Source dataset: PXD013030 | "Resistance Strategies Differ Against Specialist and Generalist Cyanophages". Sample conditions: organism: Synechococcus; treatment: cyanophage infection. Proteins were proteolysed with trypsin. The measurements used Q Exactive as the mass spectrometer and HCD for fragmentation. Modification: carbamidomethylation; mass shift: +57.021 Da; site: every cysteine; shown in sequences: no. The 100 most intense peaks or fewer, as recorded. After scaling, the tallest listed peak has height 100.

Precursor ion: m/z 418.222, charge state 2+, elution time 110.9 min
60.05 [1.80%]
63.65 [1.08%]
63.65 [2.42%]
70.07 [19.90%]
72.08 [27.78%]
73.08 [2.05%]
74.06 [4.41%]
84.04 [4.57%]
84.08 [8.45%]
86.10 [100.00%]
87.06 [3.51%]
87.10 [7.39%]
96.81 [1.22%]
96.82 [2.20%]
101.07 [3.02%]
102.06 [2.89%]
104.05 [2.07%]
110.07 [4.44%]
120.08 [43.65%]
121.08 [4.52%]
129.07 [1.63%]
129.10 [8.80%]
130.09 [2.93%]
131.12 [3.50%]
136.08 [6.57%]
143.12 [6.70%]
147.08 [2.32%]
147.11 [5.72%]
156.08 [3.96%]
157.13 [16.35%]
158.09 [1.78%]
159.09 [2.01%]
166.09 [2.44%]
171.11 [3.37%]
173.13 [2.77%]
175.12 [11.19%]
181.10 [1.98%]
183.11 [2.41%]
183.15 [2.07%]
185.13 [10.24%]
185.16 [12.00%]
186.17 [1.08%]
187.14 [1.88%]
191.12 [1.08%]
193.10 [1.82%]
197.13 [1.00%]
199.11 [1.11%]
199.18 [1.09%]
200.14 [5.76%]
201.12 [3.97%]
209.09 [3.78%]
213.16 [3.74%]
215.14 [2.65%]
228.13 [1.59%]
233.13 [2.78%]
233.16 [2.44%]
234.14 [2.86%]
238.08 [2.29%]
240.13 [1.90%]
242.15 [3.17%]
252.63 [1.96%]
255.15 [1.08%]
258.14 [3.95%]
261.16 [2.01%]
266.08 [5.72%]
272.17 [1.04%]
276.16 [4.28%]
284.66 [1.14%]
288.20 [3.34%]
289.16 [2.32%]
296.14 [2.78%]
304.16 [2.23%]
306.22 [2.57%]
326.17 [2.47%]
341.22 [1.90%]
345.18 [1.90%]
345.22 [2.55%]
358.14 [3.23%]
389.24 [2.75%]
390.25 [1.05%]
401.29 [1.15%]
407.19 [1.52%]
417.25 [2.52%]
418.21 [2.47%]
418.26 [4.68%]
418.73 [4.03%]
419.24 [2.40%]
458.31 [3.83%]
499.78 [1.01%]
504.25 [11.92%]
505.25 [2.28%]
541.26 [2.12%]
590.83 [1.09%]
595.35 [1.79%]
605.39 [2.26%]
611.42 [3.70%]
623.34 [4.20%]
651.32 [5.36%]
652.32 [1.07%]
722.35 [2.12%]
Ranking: {"LAFPMEK": 0.99}
Formula: C39H62N8O10S; Calculated mass: 834.4310 Da; Share of listed intensity explained: 54%; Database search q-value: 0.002; Stretches of unproven order: none
Fragment ions: {"70.07": "imm P", "84.04": "imm E-H2O", "84.08": "imm K-NH3", "86.10": "imm L/I", "87.10": "imm L/I iso1", "102.06": "imm E", "104.05": "imm M", "120.08": "imm F", "121.08": "imm F iso1", "129.10": "y1-H2O", "130.09": "y1-NH3", "147.11": "y1", "157.13": "a2", "185.13": "b2", "252.63": "y4++", "258.14": "y2-H2O", "276.16": "y2", "326.17": "y5++", "358.14": "internal-PME", "407.19": "y3", "504.25": "y4", "505.25": "y4 iso1", "651.32": "y5", "652.32": "y5 iso1", "722.35": "y6"}